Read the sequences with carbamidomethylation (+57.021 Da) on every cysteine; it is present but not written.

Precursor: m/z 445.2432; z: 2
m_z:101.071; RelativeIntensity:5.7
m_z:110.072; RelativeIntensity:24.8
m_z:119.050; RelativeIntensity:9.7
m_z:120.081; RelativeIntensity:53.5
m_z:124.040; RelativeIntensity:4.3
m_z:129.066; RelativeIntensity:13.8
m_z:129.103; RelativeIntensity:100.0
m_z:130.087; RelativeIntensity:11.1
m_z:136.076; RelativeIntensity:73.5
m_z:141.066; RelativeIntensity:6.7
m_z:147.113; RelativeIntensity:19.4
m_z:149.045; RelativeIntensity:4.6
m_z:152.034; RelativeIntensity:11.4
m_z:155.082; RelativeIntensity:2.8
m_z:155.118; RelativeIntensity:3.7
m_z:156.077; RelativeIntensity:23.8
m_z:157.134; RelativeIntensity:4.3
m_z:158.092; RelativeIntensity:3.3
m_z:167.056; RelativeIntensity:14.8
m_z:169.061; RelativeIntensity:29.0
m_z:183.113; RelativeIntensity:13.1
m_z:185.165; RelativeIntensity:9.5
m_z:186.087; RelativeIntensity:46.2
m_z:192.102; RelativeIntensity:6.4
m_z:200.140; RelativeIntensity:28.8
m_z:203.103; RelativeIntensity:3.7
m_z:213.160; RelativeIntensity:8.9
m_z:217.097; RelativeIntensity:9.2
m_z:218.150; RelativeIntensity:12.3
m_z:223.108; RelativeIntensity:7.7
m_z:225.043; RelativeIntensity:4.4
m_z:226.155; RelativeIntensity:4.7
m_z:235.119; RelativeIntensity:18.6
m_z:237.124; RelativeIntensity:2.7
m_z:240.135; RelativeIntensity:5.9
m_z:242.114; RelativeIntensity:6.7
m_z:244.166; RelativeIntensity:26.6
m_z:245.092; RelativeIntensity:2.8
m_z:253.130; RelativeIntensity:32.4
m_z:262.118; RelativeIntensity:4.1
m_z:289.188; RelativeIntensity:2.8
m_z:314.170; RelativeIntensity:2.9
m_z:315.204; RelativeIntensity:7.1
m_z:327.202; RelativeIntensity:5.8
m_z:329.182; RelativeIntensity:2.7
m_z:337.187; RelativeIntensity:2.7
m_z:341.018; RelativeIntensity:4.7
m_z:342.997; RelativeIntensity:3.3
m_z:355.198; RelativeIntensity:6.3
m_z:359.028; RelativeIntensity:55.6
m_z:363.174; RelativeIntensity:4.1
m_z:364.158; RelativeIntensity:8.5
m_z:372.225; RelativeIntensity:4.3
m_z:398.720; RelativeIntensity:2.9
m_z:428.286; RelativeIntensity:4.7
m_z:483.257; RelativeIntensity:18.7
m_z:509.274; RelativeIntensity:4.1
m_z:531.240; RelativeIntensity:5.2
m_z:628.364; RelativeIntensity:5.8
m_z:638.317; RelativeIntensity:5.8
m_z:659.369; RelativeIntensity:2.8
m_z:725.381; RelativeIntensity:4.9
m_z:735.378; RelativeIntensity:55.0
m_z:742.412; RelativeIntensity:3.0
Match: FNAEIAPK (prob. 0.99)
Molecular formula: C41H64N10O12
Precursor mass error: +1.5 ppm
Explained intensity: 28%
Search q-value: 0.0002
From protein: Thioredoxin domain-containing protein (TPE_2389, S6A1R6)
Stretches of unproven order: A3-E4
Peak assignments:
ion	m/z
imm. F	120.081
y1-18	129.103
y1-17	130.087
y1	147.113
y2-18	226.155
y2	244.166
b2-17	245.092
b2	262.118
y3	315.204
y4	428.286
y6	628.364
y7-17	725.381
y7	742.412

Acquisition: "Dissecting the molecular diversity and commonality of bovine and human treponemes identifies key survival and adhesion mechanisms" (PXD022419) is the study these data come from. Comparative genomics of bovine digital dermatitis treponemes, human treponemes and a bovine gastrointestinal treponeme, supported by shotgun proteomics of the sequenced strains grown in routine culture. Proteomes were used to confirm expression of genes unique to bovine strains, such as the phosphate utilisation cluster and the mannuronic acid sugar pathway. Sample details: organism: Treponema pedis; material: cell pellet. Cleaved with trypsin. The mass spectrometer used for acquisition was Q Exactive.